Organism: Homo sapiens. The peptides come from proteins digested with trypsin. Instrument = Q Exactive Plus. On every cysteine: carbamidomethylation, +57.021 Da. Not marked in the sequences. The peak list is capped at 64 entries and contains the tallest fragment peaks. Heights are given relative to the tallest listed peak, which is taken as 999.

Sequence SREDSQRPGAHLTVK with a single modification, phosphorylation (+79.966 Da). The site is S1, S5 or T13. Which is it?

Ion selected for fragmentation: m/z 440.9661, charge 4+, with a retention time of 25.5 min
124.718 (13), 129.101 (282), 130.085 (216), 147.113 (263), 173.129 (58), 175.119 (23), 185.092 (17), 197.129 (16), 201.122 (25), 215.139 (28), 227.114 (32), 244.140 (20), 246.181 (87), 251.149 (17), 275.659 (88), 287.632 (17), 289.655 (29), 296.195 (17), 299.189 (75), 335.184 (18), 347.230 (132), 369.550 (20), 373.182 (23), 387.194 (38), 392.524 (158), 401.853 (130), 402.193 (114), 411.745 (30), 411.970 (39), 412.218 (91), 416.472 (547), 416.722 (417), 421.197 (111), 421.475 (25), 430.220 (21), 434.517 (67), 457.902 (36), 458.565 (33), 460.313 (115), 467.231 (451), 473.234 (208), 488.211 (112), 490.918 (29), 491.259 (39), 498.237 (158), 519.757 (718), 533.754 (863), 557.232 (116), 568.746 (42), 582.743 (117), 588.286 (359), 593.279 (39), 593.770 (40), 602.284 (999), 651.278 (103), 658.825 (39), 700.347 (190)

The answer is S5, corresponding to SREDS[+79.9663]QRPGAHLTVK. The signal assigned to b2 at 244.140, b3 at 373.182 and b4 at 488.211 is compatible with S5 and not with S1. The ion evidence from y3 at 347.230, y4 at 460.313 and b10++ at 582.743 matches a modified S5 and not a modification on T13.

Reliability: 99%
Ion assignments: 129.101 [y1-H2O], 130.085 [y1-NH3], 147.113 [y1], 173.129 [int. TV-CO], 197.129 [int. LT-H2O], 201.122 [int. TV], 215.139 [int. LT], 227.114 [b2-NH3], 244.140 [b2], 246.181 [y2], 251.149 [int. HL], 299.189 [y5++], 347.230 [y3], 369.550 [y10+++], 373.182 [b3], 411.745 [y8++], 416.472 [precursor-H3PO4++++], 416.722 [precursor-H3PO4++++ isotope], 421.197 [b7-H3PO4++], 434.517 [b11+++], 460.313 [y4], 488.211 [b4], 498.237 [b9-H3PO4++], 533.754 [b10-H3PO4++], 557.232 [b5-H3PO4], 582.743 [b10++], 602.284 [b11-H3PO4++], 651.278 [b11++], 658.825 [b12-H3PO4++]